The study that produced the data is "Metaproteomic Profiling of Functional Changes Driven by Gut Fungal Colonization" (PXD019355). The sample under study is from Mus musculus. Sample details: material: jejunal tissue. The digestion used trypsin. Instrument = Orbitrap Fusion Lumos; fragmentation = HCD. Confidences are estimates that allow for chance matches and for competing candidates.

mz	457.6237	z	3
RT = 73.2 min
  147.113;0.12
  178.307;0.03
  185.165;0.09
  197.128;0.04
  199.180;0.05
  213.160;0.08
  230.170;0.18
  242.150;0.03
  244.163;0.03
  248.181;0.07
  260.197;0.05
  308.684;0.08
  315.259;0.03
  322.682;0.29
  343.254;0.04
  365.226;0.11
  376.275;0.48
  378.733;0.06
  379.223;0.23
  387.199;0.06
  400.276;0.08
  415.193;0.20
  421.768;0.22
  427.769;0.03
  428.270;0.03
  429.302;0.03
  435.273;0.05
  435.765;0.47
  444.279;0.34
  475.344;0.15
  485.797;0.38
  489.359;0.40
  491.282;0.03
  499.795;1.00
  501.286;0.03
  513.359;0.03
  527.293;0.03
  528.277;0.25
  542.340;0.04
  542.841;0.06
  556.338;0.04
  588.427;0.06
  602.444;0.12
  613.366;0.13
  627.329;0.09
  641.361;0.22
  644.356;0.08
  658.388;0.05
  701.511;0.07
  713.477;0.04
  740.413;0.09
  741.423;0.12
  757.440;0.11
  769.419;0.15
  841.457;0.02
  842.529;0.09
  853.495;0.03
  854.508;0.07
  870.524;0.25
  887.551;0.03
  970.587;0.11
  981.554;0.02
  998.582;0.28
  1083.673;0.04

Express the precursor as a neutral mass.
Neutral mass = 3 × (m/z − 1.00728) = 1369.849 Da.

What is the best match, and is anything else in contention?
REEILQILK[TMT6plex]
How sure: 99%

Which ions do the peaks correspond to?
y1 (376.275) | y2 (489.359) | y3 (602.444) | b3 (415.193) | b4 (528.277) | b5 (641.361) | b6 (769.419) | y4-17 (713.477) | a3 (387.199) | a5 (613.366) | a6 (741.423) | cleaved tag (230.170)

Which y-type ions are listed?
y1, y2 and y3.

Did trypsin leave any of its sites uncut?
1; cleavage was missed after R1.